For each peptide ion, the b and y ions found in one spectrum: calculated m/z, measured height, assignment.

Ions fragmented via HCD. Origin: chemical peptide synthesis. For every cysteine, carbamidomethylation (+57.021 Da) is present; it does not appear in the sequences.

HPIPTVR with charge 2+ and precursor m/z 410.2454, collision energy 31
#1 682.425 [1.000] "y6"
#2 472.288 [0.654] "y4"
#3 235.119 [0.230] "b2"
#4 175.119 [0.167] "y1"
#5 585.372 [0.165] "y5"
#6 341.716 [0.073] "y6^2"
#7 348.203 [0.052] "b3"
#8 236.648 [0.050] "y4^2"

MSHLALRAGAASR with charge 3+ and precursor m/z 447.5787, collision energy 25
#1 493.299 [1.000] "y10^2"
#2 436.757 [0.695] "y9^2"
#3 605.344 [0.678] "y12^2"
#4 561.828 [0.541] "y11^2"
#5 404.225 [0.296] "y4"
#6 356.139 [0.162] "b3"
#7 401.238 [0.100] "y8^2"
#8 219.080 [0.053] "b2"
#9 469.223 [0.051] "b4"
#10 532.284 [0.047] "y6"
#11 344.696 [0.029] "y7^2"
#12 175.119 [0.029] "y1"
#13 405.226 [0.028] "b7^2"
#14 461.247 [0.028] "y5"
#15 540.260 [0.018] "b5"
#16 333.188 [0.011] "y3"
#17 583.809 [0.009] "b12^2"
#18 440.745 [0.008] "b8^2"
#19 504.774 [0.006] "b10^2"
#20 540.293 [0.006] "b11^2"
#21 469.255 [0.005] "b9^2"
#22 653.344 [0.005] "b6"
#23 235.115 [0.004] "b4^2"
#24 266.646 [0.003] "y6^2"

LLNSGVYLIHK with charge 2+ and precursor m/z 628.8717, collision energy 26
#1 1030.568 [1.000] "y9"
#2 515.788 [0.603] "y9^2"
#3 227.175 [0.480] "b2"
#4 916.525 [0.387] "y8"
#5 829.493 [0.333] "y7"
#6 572.330 [0.289] "y10^2"
#7 673.403 [0.280] "y5"
#8 284.172 [0.221] "y2"
#9 341.218 [0.151] "b3"
#10 772.472 [0.117] "y6"
#11 397.256 [0.110] "y3"
#12 147.113 [0.087] "y1"
#13 428.250 [0.076] "b4"
#14 510.340 [0.076] "y4"
#15 1110.631 [0.071] "b10"
#16 584.340 [0.056] "b6"
#17 1143.652 [0.047] "y10"
#18 747.404 [0.041] "b7"
#19 860.488 [0.035] "b8"
#20 973.572 [0.029] "b9"
#21 485.272 [0.027] "b5"
#22 458.766 [0.024] "y8^2"

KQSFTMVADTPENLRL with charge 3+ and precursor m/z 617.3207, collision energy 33
#1 741.425 [1.000] "y6"
#2 132.102 [0.855] "y1"
#3 371.216 [0.619] "y6^2"
#4 723.349 [0.470] "b6"
#5 401.287 [0.333] "y3"
#6 288.203 [0.306] "y2"
#7 644.373 [0.280] "y5"
#8 515.330 [0.241] "y4"
#9 592.309 [0.220] "b5"
#10 822.418 [0.184] "b7"
#11 842.473 [0.183] "y7"
#12 957.500 [0.175] "y8"
#13 1028.537 [0.112] "y9"
#14 421.740 [0.096] "y7^2"
#15 491.261 [0.086] "b4"
#16 1008.482 [0.079] "b9"
#17 893.455 [0.065] "b8"
#18 257.161 [0.061] "b2"
#19 411.713 [0.043] "b7^2"
#20 344.193 [0.038] "b3"
#21 246.134 [0.036] "b4^2"

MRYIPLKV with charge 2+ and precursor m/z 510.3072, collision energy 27
#1 774.433 [1.000] "b6"
#2 564.296 [0.282] "b4"
#3 246.181 [0.206] "y2"
#4 331.178 [0.085] "b5^2"
#5 456.318 [0.079] "y4"
#6 451.768 [0.035] "b7^2"
#7 902.528 [0.031] "b7"
#8 661.349 [0.019] "b5"
#9 282.652 [0.016] "b4^2"
#10 451.212 [0.013] "b3"
#11 118.086 [0.013] "y1"
#12 288.149 [0.013] "b2"
#13 359.265 [0.006] "y3"
#14 387.720 [0.006] "b6^2"
#15 732.465 [0.005] "y6"

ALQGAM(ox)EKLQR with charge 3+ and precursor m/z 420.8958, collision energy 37
#1 416.262 [1.000] "y3"
#2 544.357 [0.705] "y4"
#3 175.119 [0.626] "y1"
#4 673.399 [0.529] "y5"
#5 303.178 [0.515] "y2"
#6 185.128 [0.250] "b2"
#7 410.721 [0.206] "y6^2"
#8 474.750 [0.190] "y8^2"
#9 272.682 [0.092] "y4^2"
#10 446.239 [0.090] "y7^2"
#11 370.208 [0.057] "b4"
#12 337.203 [0.057] "y5^2"
#13 820.435 [0.056] "y6"
#14 948.493 [0.030] "y8"
#15 891.472 [0.018] "y7"
#16 208.634 [0.010] "y3^2"
#17 538.779 [0.008] "y9^2"

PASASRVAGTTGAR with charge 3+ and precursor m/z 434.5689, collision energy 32
#1 602.823 [1.000] "y13^2"
#2 567.305 [0.792] "y12^2"
#3 169.097 [0.101] "b2"
#4 523.789 [0.089] "y11^2"
#5 175.119 [0.060] "y1"
#6 633.331 [0.050] "y7"
#7 488.270 [0.042] "y10^2"
#8 562.294 [0.040] "y6"
#9 732.400 [0.039] "y8"
#10 444.754 [0.014] "y9^2"

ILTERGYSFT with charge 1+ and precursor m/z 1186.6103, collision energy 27
#1 613.367 [1.000] "b5"
#2 730.352 [0.837] "y6"
#3 1067.552 [0.815] "b9"
#4 920.484 [0.146] "b8"
#5 670.388 [0.137] "b6"
#6 859.394 [0.117] "y7"
#7 833.452 [0.096] "b7"
#8 960.442 [0.082] "y8"
#9 328.223 [0.057] "b3"
#10 227.175 [0.043] "b2"

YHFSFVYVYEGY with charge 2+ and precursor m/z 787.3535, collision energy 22
#1 1043.499 [1.000] "b8"
#2 1206.562 [0.533] "b9"
#3 1335.604 [0.402] "b10"
#4 239.103 [0.400] "y2"
#5 531.209 [0.372] "y4"
#6 781.367 [0.316] "b6"
#7 944.430 [0.311] "b7"
#8 182.081 [0.282] "y1"
#9 368.145 [0.196] "y3"
#10 793.340 [0.175] "y6"
#11 668.306 [0.145] "b10^2"
#12 1392.626 [0.145] "b11"
#13 603.785 [0.130] "b9^2"
#14 630.277 [0.108] "y5"
#15 522.253 [0.097] "b8^2"

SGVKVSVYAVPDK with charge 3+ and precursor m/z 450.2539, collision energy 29
#1 359.193 [1.000] "y3"
#2 529.298 [0.255] "y5"
#3 657.393 [0.230] "b7"
#4 458.261 [0.203] "y4"
#5 558.325 [0.169] "b6"
#6 692.361 [0.125] "y6"
#7 147.113 [0.093] "y1"
#8 262.140 [0.087] "y2"
#9 346.684 [0.083] "y6^2"
#10 471.293 [0.057] "b5"
#11 820.456 [0.048] "b8"
#12 891.493 [0.047] "b9"
#13 244.129 [0.026] "b3"
#14 145.061 [0.020] "b2"
#15 372.224 [0.018] "b4"
#16 229.634 [0.018] "y4^2"
#17 180.100 [0.016] "y3^2"
#18 553.316 [0.014] "y10^2"
#19 279.666 [0.013] "b6^2"
#20 410.732 [0.012] "b8^2"
#21 631.361 [0.011] "y12^2"
#22 446.250 [0.008] "b9^2"
#23 878.462 [0.007] "y8"
#24 602.850 [0.005] "y11^2"
#25 977.530 [0.005] "y9"
#26 329.200 [0.004] "b7^2"
#27 791.430 [0.004] "y7"
#28 265.153 [0.002] "y5^2"
#29 439.735 [0.002] "y8^2"
#30 544.311 [0.002] "b11^2"
#31 236.150 [0.001] "b5^2"
#32 396.219 [0.001] "y7^2"

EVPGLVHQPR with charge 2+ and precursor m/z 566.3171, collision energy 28
#1 452.262 [1.000] "y8^2"
#2 903.516 [0.084] "y8"
#3 537.289 [0.055] "y4"
#4 636.358 [0.032] "y5"
#5 229.118 [0.028] "b2"
#6 400.230 [0.021] "y3"
#7 272.172 [0.020] "y2"
#8 403.735 [0.017] "y7^2"
#9 806.463 [0.017] "y7"
#10 501.796 [0.014] "y9^2"
#11 375.224 [0.009] "y6^2"
#12 749.442 [0.006] "y6"
#13 496.277 [0.005] "b5"
#14 318.682 [0.003] "y5^2"
#15 595.345 [0.003] "b6"
#16 732.404 [0.003] "b7"
#17 175.119 [0.002] "y1"
#18 383.193 [0.002] "b4"
#19 326.171 [0.001] "b3"
#20 479.261 [0.001] "b9^2"
#21 430.735 [0.001] "b8^2"

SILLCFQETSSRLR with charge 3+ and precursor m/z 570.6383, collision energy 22
#1 755.396 [1.000] "y12^2"
#2 698.854 [0.494] "y11^2"
#3 642.312 [0.422] "y10^2"
#4 201.123 [0.283] "b2"
#5 314.207 [0.145] "b3"
#6 562.296 [0.087] "y9^2"
#7 427.292 [0.029] "b4"
#8 488.762 [0.018] "y8^2"
#9 424.733 [0.008] "y7^2"
#10 360.212 [0.006] "y6^2"
#11 587.322 [0.005] "b5"
#12 811.938 [0.003] "y13^2"
#13 175.119 [0.002] "y1"
#14 734.391 [0.002] "b6"
#15 309.688 [0.001] "y5^2"

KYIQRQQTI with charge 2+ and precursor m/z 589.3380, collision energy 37
#1 886.510 [1.000] "y7"
#2 1049.574 [0.926] "y8"
#3 773.426 [0.583] "y6"
#4 645.368 [0.165] "y5"
#5 292.166 [0.111] "b2"
#6 817.468 [0.083] "b6"
#7 233.150 [0.076] "y2"
#8 689.409 [0.064] "b5"
#9 945.526 [0.056] "b7"
#10 405.250 [0.055] "b3"
#11 132.102 [0.046] "y1"
#12 473.267 [0.044] "b7^2"
#13 409.238 [0.041] "b6^2"
#14 533.308 [0.039] "b4"
#15 523.791 [0.033] "b8^2"
#16 489.267 [0.016] "y4"
#17 345.208 [0.015] "b5^2"
#18 361.208 [0.013] "y3"

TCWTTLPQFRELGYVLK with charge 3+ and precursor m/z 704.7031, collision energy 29
#1 926.012 [1.000] "y15^2"
#2 832.972 [0.679] "y14^2"
#3 262.086 [0.613] "b2"
#4 675.382 [0.408] "y11^2"
#5 782.448 [0.300] "y13^2"
#6 731.924 [0.140] "y12^2"
#7 260.197 [0.138] "y2"
#8 1349.758 [0.104] "y11"
#9 147.113 [0.102] "y1"
#10 448.165 [0.061] "b3"
#11 359.265 [0.037] "y3"
#12 579.350 [0.030] "y5"
#13 1006.027 [0.024] "y16^2"
#14 1563.889 [0.022] "y13"
#15 983.498 [0.018] "b16^2"
#16 549.213 [0.017] "b4"
#17 821.477 [0.013] "y7"
#18 977.578 [0.012] "y8"
#19 692.434 [0.011] "y6"
#20 522.329 [0.010] "y4"
#21 1462.842 [0.010] "y12"
#22 562.827 [0.008] "y9^2"
#23 1252.705 [0.008] "y10"